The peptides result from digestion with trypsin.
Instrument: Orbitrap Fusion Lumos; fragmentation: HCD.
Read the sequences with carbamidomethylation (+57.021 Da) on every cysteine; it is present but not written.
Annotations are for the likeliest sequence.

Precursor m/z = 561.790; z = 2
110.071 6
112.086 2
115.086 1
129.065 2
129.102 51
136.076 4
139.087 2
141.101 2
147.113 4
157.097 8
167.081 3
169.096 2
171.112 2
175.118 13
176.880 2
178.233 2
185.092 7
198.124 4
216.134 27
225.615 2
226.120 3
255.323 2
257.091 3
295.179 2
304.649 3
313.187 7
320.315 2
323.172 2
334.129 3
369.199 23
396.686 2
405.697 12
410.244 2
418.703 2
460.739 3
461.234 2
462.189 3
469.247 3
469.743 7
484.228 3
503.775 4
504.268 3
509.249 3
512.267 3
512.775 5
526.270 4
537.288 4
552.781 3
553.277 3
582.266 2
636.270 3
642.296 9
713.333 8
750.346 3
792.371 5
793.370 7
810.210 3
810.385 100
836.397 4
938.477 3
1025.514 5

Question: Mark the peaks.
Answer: 175.118 y1, 369.199 y3, 484.228 y4, 642.296 y6, 713.333 y7, 810.385 y8, 405.697 y8²⁺, 938.477 y9, 469.743 y9²⁺, 1025.514 y10, 185.092 b2, 313.187 b3, 410.244 b4, 792.371 y8-H2O, 460.739 y9-H2O²⁺, 461.234 y9-NH3²⁺, 167.081 b2-H2O, 295.179 b3-H2O, 157.097 a2, 552.781 precursor-H2O²⁺, 553.277 precursor-NH3²⁺, 141.101 PA-CO internal, 169.096 PA internal, 198.124 SK-H2O internal, 216.134 SK internal, 110.071 Imm-H, 112.086 Imm-R-NH3

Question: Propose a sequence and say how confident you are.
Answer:
  PSKPASADGHR - 99%